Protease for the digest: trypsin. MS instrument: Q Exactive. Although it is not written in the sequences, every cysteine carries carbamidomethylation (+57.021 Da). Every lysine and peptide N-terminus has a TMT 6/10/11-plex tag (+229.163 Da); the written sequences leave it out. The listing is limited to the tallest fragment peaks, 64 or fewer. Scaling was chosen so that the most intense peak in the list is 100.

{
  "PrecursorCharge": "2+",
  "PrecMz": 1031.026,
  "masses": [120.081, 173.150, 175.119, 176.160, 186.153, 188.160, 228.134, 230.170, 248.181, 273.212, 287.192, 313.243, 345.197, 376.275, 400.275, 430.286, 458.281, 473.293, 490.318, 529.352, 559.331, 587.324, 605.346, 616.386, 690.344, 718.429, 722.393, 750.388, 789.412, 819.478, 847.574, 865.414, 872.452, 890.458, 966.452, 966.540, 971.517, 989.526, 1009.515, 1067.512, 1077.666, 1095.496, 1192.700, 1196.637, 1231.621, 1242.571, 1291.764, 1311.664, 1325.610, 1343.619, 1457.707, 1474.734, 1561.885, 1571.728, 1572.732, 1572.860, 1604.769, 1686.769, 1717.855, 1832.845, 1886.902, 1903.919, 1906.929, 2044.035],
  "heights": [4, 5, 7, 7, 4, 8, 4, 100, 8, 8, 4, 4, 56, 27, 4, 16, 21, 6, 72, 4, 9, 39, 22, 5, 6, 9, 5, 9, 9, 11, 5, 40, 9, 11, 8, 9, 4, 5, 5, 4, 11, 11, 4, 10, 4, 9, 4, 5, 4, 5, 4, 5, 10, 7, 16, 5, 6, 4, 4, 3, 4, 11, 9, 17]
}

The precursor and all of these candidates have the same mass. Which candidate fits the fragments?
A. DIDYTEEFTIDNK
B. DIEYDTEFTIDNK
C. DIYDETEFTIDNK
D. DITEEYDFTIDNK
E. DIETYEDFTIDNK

B fits best. Matched b and y ion counts: 13 for A, 19 for B, 15 for C, 13 for D and 14 for E.

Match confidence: 0.99
Peaks accounted for: 230.170 [tag ion], 490.318 [y2], 345.197 [b1], 865.414 [b5], 587.324 [b3], 376.275 [y1], 605.346 [y3], 458.281 [b2], 430.286 [a2], 819.478 [y5], 1095.496 [b7], 1196.637 [y8], 718.429 [y4], 1242.571 [b8], 966.540 [y6], 559.331 [a3], 750.388 [b4], 966.452 [b6], 1571.728 [b11], 473.293 [y2-NH3], 722.393 [a4], 1343.619 [b9], 1474.734 [y10], 1311.664 [y9], 1325.610 [b9-H2O], 1457.707 [y10-NH3], 1067.512 [a7], 120.081 [immonium F]